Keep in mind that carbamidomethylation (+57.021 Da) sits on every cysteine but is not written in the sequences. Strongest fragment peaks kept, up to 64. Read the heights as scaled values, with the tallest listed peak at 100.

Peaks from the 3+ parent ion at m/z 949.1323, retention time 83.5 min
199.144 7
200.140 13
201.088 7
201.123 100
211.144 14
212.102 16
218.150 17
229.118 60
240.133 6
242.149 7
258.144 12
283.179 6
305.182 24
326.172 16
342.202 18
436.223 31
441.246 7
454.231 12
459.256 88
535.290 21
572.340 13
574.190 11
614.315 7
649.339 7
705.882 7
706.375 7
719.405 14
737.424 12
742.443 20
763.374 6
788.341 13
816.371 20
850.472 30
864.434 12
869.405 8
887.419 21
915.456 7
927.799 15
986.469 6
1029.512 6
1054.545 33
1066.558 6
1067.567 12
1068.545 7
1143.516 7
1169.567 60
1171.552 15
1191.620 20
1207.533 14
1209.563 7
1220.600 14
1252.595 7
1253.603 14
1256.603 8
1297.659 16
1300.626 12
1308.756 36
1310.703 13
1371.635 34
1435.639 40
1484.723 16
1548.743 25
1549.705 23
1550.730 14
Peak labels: 218.150 [y2], 305.182 [y3], 436.223 [y4], 535.290 [y5], 719.405 [y7], 1054.545 [y10], 1169.567 [y11], 1297.659 [y12], 649.339 [y12(2+)], 705.882 [y13(2+)], 1252.595 [y23(2+)], 229.118 [b2], 342.202 [b3], 1029.512 [b9], 1435.639 [b13], 200.140 [y2-H2O], 1220.600 [y23-CH4SO(2+)], 1300.626 [y24-NH3(2+)], 1256.603 [b12-CH4SO], 1371.635 [b13-CH4SO], 1484.723 [b14-CH4SO], 887.419 [b16-H2O(2+)], 201.123 [a2], 927.799 [precursor-CH4SO(3+)]
Rank 1: DILSSIDREM[+15.9949]SGDLKDGFMALVMSAK
ID confidence: 0.90
Runners-up: n/a
Theoretical neutral mass: 2844.3708 Da
Precursor mass error: +1.5 ppm
Explained intensity: 50%
Cleavages seen: 12 of 25
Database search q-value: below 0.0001
Organism: Dreissena polymorpha
Measured neutral mass: 2844.375 Da
Order not fixed by the main ion series: D1-I2, S4-E9, M10-D13, G17-M19, A20-L21, A25-K26

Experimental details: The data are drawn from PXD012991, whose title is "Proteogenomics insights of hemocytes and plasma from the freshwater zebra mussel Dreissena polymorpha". The sample comes from Dreissena polymorpha. Proteins run briefly into SDS-PAGE, excised as a single band, trypsin digested; peptides analysed by LC-MS/MS on a Q Exactive HF. The digest was prepared with trypsin.